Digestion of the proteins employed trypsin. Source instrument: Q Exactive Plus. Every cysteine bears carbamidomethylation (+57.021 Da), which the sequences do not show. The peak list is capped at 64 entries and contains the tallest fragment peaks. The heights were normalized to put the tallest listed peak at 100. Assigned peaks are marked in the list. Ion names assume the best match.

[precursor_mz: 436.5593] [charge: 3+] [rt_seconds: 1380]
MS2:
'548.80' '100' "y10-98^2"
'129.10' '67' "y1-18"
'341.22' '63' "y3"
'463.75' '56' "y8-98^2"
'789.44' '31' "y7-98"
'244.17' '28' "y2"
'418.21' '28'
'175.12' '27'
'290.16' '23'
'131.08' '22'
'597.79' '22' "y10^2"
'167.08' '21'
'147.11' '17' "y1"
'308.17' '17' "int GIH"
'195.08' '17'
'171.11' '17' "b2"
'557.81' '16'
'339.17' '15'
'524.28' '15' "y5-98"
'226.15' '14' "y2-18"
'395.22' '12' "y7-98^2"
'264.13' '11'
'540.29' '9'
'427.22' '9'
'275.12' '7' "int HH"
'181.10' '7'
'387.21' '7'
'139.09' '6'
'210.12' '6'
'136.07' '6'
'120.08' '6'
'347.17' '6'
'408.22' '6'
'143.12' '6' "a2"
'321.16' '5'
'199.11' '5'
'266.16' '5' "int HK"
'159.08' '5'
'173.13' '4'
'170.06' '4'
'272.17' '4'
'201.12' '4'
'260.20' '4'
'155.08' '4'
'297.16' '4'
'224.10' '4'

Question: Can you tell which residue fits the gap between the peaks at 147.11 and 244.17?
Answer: That is a gap of 97.06, so it matches proline (P) (residue mass 97.05).

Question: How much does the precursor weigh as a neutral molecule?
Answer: The expression (m/z − 1.00728) × 3 evaluates to 1306.656 Da.

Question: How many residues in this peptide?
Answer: Number of residues: 11.

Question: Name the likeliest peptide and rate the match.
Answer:
#1 IGIHHKNS(+79.97)PPK (confidence 99%)

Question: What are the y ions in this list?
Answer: y1, y2, y3 and y10.

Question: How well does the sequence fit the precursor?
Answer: m/z (calc) = 436.5589; error = +1.0 ppm.

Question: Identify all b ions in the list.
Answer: b2.

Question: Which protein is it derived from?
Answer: Angiogenic factor with G patch and FHA domains 1 (AGGF1, Q8N302), residues 322 to 332.